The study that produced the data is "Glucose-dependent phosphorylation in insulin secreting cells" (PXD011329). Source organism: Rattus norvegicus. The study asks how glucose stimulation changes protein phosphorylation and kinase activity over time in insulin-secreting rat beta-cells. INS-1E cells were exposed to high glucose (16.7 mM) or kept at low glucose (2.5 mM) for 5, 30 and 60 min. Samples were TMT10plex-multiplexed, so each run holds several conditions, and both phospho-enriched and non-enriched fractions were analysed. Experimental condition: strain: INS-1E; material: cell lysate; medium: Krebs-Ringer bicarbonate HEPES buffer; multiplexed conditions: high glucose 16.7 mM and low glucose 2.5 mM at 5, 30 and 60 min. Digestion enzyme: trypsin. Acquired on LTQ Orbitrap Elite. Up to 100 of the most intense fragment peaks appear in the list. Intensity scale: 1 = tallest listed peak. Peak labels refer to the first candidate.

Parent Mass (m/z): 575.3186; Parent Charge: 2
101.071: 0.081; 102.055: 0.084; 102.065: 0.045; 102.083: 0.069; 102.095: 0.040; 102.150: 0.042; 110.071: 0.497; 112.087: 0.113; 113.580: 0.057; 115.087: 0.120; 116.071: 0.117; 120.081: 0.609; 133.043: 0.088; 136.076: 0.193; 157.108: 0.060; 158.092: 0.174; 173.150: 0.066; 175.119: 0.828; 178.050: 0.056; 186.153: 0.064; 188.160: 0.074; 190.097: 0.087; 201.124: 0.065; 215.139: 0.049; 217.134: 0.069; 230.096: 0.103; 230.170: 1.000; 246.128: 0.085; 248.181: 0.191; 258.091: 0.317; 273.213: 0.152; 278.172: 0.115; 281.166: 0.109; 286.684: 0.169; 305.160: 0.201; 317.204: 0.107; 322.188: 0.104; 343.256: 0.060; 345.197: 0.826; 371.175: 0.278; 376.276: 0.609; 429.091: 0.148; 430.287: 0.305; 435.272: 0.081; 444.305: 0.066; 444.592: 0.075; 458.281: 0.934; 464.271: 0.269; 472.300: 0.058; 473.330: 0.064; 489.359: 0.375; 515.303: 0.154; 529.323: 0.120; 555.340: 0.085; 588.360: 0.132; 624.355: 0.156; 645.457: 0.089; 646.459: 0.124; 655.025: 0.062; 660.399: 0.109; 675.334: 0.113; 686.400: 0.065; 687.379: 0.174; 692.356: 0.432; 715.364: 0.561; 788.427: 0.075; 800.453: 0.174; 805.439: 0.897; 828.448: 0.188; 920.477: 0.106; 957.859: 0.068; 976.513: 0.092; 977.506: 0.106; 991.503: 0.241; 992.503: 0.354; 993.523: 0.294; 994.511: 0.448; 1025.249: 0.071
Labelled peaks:
112.087  immonium R-NH3
120.081  immonium F
133.043  immonium C(cam)
157.108  y1-H2O
158.092  y1-NH3
175.119  y1
230.096  internal PC[+57.0215]-CO
230.170  tag ion
258.091  internal PC[+57.0215]
305.160  y2-NH3
317.204  a1
322.188  y2
345.197  b1
371.175  internal IPC[+57.0215]
430.287  a2
435.272  y3
458.281  b2
675.334  y5-NH3
692.356  y5
715.364  b4
800.453  a5
805.439  y6
828.448  b5
Peptide candidates:
1) [+229.1629]-DIPC[+57.0215]IFR | 99%
Chemical formula: C49[13C]4H85N12[15N]O13S
Monoisotopic mass: 1148.6215 Da
Precursor mass error: +1.0 ppm
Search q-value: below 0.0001
Order not fixed by the main ion series: P3-C4